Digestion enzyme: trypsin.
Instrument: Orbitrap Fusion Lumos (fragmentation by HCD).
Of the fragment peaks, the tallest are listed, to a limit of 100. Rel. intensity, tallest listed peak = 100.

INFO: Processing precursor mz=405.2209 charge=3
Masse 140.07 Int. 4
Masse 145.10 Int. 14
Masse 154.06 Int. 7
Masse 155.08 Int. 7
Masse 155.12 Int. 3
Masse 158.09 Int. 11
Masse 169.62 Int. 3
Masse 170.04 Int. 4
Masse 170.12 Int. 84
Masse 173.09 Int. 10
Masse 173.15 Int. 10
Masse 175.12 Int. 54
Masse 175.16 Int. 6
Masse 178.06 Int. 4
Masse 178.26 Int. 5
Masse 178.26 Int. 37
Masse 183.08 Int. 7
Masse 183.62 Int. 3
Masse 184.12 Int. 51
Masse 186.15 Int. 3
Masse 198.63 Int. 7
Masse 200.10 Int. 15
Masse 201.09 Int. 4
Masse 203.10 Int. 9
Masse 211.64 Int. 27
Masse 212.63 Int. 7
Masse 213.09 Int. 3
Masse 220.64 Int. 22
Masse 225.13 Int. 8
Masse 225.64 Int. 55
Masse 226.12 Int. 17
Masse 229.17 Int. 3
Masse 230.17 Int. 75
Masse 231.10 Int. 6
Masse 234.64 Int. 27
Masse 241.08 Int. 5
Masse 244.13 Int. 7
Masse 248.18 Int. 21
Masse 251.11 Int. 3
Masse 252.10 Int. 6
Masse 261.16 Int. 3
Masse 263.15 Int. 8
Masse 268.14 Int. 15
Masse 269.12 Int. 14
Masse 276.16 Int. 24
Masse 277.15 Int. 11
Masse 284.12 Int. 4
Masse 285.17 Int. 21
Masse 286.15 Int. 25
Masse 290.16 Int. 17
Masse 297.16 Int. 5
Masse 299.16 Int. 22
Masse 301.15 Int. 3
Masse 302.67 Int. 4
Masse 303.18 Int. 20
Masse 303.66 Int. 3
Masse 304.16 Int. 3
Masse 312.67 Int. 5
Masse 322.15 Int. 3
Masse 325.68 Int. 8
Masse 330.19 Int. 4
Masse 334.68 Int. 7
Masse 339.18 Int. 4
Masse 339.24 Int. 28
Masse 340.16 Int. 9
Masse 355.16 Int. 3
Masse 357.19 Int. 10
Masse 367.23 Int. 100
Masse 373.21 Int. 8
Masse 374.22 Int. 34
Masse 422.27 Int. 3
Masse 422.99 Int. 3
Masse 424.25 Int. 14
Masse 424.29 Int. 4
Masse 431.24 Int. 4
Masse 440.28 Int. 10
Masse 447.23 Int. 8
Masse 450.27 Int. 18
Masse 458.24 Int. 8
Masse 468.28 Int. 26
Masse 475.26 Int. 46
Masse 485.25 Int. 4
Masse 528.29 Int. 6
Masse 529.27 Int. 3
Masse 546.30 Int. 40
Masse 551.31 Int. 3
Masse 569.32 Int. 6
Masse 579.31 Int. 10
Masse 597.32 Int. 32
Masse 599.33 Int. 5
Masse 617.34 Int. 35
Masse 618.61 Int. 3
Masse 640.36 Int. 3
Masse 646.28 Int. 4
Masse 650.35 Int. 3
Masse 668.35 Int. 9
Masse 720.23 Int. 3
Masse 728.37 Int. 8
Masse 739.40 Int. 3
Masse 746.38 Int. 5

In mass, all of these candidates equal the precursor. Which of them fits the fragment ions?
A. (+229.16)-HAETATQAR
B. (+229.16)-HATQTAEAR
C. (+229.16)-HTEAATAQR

Best fit: C

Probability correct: 99%
Interpreted peaks:
y1: 175.12
y2: 303.18
y3: 374.22
y4: 475.26
y5: 546.30
y6: 617.34
y7: 746.38
b1: 367.23
b1++: 184.12
b2: 468.28
b2++: 234.64
b3: 597.32
b3++: 299.16
b4: 668.35
b4++: 334.68
b5: 739.40
y1-NH3: 158.09
y2-H2O: 285.17
y2-NH3: 286.15
y3-NH3: 357.19
y4-NH3: 458.24
y5-H2O: 528.29
y5-NH3: 529.27
y6-H2O: 599.33
y7-H2O: 728.37
b2-H2O: 450.27
b2-H2O++: 225.64
b3-H2O: 579.31
b3-H2O++: 290.16
b4-H2O: 650.35
b4-H2O++: 325.68
a1: 339.24
a2: 440.28
a3: 569.32
a4: 640.36
int(AT-CO): 145.10
int(AT-H2O): 155.08
int(AT): 173.09
int(EA-H2O): 183.08
int(AQ): 200.10
int(EA): 201.09
int(TE-CO): 203.10
int(TE-H2O): 213.09
int(AAT-H2O): 226.12
int(TE): 231.10
int(AAT): 244.13
int(TAQ): 301.15
intact tag: 230.17